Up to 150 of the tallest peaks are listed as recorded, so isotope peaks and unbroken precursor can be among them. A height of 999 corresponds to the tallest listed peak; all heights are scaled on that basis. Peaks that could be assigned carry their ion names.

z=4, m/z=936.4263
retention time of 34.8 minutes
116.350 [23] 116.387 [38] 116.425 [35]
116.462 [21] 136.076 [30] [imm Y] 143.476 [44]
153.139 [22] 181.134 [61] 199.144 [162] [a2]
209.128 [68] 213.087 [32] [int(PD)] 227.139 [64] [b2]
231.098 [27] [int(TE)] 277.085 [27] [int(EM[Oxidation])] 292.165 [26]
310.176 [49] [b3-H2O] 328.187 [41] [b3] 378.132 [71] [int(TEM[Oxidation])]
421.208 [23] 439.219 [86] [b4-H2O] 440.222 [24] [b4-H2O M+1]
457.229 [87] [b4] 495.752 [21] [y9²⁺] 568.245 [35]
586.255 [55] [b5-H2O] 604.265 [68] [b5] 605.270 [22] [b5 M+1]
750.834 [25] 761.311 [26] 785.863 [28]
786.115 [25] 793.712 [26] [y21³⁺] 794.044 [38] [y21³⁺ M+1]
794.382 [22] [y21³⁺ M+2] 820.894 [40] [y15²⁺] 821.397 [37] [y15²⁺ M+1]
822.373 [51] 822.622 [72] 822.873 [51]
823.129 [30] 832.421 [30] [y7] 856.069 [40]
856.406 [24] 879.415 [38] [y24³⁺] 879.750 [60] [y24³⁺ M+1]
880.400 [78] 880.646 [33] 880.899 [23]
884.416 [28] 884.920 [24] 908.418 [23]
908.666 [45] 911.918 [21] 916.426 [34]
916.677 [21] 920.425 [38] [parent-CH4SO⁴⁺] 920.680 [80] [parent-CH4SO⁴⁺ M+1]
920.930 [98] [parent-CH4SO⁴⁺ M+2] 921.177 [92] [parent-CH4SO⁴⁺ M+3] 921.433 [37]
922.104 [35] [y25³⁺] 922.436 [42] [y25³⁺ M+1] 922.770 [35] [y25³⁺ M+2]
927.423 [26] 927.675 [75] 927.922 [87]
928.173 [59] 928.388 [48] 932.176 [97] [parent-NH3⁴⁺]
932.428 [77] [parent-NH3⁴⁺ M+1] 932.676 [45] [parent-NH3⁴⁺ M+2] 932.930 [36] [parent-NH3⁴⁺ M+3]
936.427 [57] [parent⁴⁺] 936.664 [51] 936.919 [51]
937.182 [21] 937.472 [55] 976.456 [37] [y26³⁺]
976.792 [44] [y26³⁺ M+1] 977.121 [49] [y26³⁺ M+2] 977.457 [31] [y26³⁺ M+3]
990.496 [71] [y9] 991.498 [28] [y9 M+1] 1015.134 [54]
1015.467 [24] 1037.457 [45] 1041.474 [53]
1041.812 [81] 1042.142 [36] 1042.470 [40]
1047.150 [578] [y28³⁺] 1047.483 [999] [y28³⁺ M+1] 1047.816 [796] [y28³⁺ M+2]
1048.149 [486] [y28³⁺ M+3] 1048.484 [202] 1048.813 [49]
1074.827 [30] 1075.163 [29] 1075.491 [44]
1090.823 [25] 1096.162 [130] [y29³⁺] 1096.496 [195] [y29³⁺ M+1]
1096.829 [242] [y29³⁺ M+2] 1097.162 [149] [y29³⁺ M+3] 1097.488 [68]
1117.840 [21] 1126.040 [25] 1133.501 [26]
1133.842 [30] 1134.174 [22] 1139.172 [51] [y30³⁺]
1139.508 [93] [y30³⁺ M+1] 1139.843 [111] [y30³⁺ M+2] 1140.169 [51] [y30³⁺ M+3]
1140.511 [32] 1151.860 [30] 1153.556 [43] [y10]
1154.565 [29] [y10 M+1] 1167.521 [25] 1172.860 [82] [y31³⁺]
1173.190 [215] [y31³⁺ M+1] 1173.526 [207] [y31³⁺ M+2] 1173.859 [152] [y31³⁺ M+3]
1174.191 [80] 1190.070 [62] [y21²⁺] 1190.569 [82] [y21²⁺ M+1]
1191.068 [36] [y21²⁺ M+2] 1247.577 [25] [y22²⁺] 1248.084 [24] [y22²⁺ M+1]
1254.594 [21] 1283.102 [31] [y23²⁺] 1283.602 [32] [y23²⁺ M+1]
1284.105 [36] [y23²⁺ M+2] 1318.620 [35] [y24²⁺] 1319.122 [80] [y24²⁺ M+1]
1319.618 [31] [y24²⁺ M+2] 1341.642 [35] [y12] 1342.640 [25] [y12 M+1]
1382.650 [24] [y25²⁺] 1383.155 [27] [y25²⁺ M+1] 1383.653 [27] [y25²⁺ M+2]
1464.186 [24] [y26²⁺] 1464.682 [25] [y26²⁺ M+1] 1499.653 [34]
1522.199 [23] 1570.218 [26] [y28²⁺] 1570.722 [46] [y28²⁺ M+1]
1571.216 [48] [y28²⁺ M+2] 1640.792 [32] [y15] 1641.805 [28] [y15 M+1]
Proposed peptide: [Acetyl]-ALTEM[Oxidation]PDYQAADERPNNQPTTSTYGTANTENRK
Confidence in the match: highly likely, 85%
Not ruled out: something else (less likely, 15%)
Modifications: acetylation on the N-terminus and oxidation on M5
Elemental formula: C154H240N46O61S
Calculated monoisotopic mass: 3741.6813 Da
Cleavages seen: 15 of 32
Source protein: Condensin complex subunit dpy-26 (dpy-26, G5EGE9)
Residues whose order the peaks leave open: A1-L2, P6-D7, E13-Q18, P19-T21, S22-T23, G25-T26, A27-K33

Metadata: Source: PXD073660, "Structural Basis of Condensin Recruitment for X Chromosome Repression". Biological source: Caenorhabditis elegans. Experimental condition: treatment: BS3 cross-linking; dose: 0.5 mM BS3; extract: in-gel trypsin digest of cross-linked bands. Digestion: trypsin. Acquisition instrument: Orbitrap Ascend.